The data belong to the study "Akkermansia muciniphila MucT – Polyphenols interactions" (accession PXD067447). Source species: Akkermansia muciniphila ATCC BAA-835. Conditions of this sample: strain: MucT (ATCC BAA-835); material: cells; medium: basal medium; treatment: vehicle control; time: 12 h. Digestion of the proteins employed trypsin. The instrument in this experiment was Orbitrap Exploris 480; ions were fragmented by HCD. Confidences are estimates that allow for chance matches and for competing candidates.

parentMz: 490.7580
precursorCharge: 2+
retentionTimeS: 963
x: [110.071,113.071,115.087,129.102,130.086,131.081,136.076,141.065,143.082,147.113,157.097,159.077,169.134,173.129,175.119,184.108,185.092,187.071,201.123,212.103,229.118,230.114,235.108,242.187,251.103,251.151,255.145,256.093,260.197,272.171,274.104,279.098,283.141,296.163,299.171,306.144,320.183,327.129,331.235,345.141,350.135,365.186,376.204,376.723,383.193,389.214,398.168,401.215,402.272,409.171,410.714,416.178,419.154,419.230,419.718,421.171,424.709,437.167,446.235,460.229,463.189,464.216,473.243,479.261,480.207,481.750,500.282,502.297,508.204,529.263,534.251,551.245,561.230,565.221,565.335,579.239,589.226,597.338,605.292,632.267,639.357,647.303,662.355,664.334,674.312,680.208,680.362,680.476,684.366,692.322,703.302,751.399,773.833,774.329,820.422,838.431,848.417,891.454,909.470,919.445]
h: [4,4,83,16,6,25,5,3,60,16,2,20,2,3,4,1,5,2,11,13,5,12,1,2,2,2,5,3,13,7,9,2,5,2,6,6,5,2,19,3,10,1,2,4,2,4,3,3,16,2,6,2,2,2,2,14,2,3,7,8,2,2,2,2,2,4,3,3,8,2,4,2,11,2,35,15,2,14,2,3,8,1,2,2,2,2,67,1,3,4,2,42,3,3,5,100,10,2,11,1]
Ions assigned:
147.113: y1+
260.197: y2+
331.235: y3+
402.272: y4+
565.335: y5+
680.362: y6+
751.399: y7+
376.204: y7++
838.431: y8+
419.718: y8++
909.470: y9+
143.082: b2+
230.114: b3+
416.178: b5+
579.239: b6+
129.102: y1-H2O+
130.086: y1-NH3+
242.187: y2-H2O+
662.355: y6-H2O+
820.422: y8-H2O+
410.714: y8-H2O++
891.454: y9-H2O+
446.235: y9-H2O++
212.103: b3-H2O+
283.141: b4-H2O+
398.168: b5-H2O+
561.230: b6-H2O+
632.267: b7-H2O+
703.302: b8-H2O+
115.087: a2+
551.245: a6+
481.750: p-H2O++
131.081: int AS-CO
141.065: int AS-H2O
159.077: int AS
187.071: int AD
235.108: int YA
251.103: int DY-CO
256.093: int SAD-H2O
274.104: int SAD
279.098: int DY
306.144: int YAA
345.141: int ASAD
350.135: int ADY
419.230: int YAAL
421.171: int ADYA
437.167: int SADY
136.076: immonium Y
Best hit: AASADYAALK, probability 99%
Mods: none
Molecular formula: C43H69N11O15
Theoretical neutral mass: 979.4975 Da
Share of listed intensity explained: 78%
Bond coverage: 9 of 9
From protein: Glycosyl hydrolase (Amuc_1120, B2UR61)